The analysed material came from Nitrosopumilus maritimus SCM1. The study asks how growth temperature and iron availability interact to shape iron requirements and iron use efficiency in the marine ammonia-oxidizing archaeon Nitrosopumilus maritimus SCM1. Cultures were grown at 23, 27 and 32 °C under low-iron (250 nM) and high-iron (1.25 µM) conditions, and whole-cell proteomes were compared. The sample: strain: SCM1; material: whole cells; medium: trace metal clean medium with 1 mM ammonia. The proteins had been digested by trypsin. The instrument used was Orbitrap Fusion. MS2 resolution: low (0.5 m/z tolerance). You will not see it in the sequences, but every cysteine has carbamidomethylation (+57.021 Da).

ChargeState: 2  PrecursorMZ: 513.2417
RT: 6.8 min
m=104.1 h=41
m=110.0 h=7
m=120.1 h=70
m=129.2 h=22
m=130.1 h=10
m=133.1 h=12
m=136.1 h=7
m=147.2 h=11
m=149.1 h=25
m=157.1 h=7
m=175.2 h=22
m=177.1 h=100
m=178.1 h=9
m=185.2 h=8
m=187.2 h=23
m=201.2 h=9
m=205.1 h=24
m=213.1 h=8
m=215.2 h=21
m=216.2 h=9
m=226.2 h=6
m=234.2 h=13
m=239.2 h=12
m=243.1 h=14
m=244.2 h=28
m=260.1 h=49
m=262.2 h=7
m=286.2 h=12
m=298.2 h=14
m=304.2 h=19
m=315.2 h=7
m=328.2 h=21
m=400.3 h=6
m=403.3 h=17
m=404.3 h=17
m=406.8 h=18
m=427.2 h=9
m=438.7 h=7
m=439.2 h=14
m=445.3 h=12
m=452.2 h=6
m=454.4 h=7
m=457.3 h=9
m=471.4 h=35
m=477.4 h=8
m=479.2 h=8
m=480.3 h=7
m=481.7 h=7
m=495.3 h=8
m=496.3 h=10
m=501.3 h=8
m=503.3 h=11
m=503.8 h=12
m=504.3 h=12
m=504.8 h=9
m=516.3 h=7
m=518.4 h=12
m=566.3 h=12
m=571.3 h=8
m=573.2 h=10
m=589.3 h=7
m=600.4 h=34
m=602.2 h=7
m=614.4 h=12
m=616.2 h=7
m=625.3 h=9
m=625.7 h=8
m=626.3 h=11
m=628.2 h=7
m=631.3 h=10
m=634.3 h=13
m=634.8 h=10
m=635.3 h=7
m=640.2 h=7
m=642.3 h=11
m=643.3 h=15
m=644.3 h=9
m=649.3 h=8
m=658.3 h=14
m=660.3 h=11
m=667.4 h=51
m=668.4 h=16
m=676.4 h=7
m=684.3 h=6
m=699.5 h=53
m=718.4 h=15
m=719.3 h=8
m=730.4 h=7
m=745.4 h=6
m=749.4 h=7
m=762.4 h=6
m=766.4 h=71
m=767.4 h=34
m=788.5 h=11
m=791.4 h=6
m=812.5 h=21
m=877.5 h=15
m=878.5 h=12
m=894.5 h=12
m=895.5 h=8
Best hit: MQVTSNMSK - 99%
Share of listed intensity explained: 24%
Cleavages seen: 7 of 8
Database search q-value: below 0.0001
Stretches of unproven order: N6-M7
Interpreted peaks: 147.2 (y1), 234.2 (y2), 479.2 (y4), 566.3 (y5), 667.4 (y6), 766.4 (y7), 894.5 (y8), 260.1 (b2), 129.2 (y1-H2O), 749.4 (y7-NH3), 877.5 (y8-NH3), 243.1 (b2-NH3), 643.3 (b6-H2O), 504.3 (parent-H2O 2+), 668.4 (y6 isotope), 767.4 (y7 isotope), 895.5 (y8 isotope)